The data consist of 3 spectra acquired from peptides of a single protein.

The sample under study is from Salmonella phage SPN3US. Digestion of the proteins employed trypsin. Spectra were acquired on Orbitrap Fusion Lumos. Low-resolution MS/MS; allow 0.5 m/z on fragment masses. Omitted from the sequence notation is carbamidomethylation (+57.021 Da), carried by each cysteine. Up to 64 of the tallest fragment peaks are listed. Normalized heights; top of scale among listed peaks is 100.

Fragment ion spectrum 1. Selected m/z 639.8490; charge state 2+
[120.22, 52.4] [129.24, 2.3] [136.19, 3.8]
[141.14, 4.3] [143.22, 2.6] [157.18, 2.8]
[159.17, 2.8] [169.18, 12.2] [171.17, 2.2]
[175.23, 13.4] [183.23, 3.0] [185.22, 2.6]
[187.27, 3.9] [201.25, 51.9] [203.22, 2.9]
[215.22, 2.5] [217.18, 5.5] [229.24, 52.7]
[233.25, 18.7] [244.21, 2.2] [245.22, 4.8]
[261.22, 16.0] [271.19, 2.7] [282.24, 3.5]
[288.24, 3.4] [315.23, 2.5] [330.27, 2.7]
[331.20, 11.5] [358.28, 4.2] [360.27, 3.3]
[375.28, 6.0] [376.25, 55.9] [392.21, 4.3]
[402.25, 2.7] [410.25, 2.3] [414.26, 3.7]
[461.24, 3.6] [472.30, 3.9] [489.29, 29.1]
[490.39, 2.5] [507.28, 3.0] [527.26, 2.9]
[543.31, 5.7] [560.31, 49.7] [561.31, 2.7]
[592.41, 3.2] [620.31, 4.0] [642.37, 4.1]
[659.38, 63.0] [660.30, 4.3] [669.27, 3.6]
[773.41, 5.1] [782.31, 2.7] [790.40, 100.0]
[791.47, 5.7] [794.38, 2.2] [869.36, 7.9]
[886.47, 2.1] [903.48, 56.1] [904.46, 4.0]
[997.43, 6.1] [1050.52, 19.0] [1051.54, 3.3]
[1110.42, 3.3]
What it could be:
1. DLFLMVANSLR 99%
Identified fragments: 120.22 = imm F | 157.18 = y1-H2O | 175.23 = y1 | 201.25 = a2 | 229.24 = b2 | 271.19 = y2-NH3 | 288.24 = y2 | 330.27 = y6^2+ | 375.28 = y3 | 376.25 = b3 | 461.24 = a4 | 472.30 = y4-NH3 | 489.29 = y4 or b4 | 543.31 = y5-NH3 | 560.31 = y5 | 561.31 = y5 isotope | 620.31 = b5 | 642.37 = y6-NH3 | 659.38 = y6 | 660.30 = y6 isotope | 790.40 = y7 | 791.47 = y7 isotope | 903.48 = y8 | 904.46 = b8 | 1050.52 = y9 | 1051.54 = y9 isotope

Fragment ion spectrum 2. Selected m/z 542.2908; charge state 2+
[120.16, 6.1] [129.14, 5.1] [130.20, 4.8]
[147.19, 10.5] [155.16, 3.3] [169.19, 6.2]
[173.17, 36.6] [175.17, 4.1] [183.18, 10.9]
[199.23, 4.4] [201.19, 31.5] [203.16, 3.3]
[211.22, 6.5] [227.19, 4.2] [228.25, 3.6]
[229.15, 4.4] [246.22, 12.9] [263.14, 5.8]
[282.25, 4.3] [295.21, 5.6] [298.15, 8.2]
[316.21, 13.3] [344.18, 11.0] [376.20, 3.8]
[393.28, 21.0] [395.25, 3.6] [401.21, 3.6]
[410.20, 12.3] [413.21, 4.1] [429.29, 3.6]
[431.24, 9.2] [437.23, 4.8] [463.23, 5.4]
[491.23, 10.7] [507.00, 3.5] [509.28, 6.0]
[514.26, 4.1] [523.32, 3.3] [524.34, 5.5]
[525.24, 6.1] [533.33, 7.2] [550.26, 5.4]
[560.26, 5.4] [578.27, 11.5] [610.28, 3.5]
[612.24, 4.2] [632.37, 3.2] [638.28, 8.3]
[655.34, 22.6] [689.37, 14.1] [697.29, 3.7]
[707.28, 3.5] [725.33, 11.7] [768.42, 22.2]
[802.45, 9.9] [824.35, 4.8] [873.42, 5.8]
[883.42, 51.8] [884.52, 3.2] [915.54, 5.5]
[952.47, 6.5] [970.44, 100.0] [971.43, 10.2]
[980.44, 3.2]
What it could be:
1. ISDIDFFVK 99%
Identified fragments: 120.16 = imm F | 129.14 = y1-H2O | 147.19 = y1 | 173.17 = a2 | 183.18 = b2-H2O | 201.19 = b2 | 229.15 = y2-NH3 | 246.22 = y2 | 298.15 = b3-H2O | 316.21 = b3 | 393.28 = y3 | 429.29 = b4 | 523.32 = y4-NH3 | 533.33 = p-H2O^2+ | 638.28 = y5-NH3 | 655.34 = y5 | 768.42 = y6 | 883.42 = y7 | 884.52 = y7 isotope | 952.47 = y8-H2O | 970.44 = y8 | 971.43 = y8 isotope

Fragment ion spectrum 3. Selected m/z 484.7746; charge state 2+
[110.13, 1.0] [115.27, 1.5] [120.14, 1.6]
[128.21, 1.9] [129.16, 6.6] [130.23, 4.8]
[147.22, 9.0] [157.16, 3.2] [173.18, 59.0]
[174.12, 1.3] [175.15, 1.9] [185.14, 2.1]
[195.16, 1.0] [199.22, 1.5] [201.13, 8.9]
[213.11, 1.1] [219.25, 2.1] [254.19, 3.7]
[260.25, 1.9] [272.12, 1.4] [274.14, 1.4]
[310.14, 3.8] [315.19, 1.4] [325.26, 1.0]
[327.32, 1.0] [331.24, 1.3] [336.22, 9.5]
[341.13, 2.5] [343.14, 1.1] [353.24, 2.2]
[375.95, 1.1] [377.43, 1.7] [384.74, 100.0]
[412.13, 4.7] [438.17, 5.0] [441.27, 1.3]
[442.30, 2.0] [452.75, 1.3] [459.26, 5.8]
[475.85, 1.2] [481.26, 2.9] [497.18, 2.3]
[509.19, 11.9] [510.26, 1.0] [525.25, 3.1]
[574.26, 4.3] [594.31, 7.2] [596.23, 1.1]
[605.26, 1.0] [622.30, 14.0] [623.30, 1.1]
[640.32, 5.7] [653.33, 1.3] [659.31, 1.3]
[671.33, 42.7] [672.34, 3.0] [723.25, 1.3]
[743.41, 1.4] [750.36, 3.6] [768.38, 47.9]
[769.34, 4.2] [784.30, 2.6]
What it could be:
1. SIPPDQALK 99%
Identified fragments: 129.16 = y1-H2O | 147.22 = y1 | 173.18 = a2 | 201.13 = b2 | 336.22 = y6^2+ | 384.74 = y7^2+ | 459.26 = y4 | 574.26 = y5 | 671.33 = y6 | 672.34 = y6 isotope | 750.36 = y7-H2O | 768.38 = y7 | 769.34 = y7 isotope

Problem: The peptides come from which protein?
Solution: Uncharacterized protein (SPN3US_0078, G5DEH1).

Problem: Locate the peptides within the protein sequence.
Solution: SIPPDQALK (33-41), ISDIDFFVK (431-439), DLFLMVANSLR (460-470).

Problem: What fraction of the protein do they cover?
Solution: 5% coverage, from 29 of 558 residues.